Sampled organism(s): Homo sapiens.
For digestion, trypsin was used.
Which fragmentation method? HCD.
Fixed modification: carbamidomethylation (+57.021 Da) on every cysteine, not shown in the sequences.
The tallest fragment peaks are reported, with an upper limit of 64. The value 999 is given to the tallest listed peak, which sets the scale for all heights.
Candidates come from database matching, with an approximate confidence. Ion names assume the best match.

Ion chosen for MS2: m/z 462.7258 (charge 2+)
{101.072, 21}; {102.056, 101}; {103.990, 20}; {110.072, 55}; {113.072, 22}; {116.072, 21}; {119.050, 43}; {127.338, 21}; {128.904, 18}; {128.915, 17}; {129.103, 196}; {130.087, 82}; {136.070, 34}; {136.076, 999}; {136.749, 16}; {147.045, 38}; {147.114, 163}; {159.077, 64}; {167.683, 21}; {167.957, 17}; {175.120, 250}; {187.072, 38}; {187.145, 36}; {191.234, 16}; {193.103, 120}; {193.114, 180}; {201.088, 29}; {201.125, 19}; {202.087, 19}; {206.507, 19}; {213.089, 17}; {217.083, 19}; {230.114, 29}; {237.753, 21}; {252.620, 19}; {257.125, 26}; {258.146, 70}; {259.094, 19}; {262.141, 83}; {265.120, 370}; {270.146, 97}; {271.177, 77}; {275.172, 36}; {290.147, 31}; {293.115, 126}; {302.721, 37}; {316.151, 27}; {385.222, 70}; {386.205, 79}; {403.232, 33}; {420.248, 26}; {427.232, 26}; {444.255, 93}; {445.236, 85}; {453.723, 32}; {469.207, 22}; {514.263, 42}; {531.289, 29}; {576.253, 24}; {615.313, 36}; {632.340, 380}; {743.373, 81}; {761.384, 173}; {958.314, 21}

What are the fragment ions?
147.114 = y1 +K, 275.172 = y2 +Q, 403.232 = y3 +Q, 531.289 = y4 +Q, 632.340 = y5 +T, 761.384 = y6 +E, 293.115 = b2 +YE, 129.103 = y1-H2O, 130.087 = y1-NH3, 258.146 = y2-NH3, 385.222 = y3-H2O, 386.205 = y3-NH3, 514.263 = y4-NH3, 615.313 = y5-NH3, 743.373 = y6-H2O, 265.120 = a2, 453.723 = p-H2O²⁺, 230.114 = internal-TQ, 257.125 = internal-QQ, 101.072 = Q immonium, 102.056 = E immonium, 136.076 = Y immonium

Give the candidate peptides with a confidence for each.
YETQQQK - 99%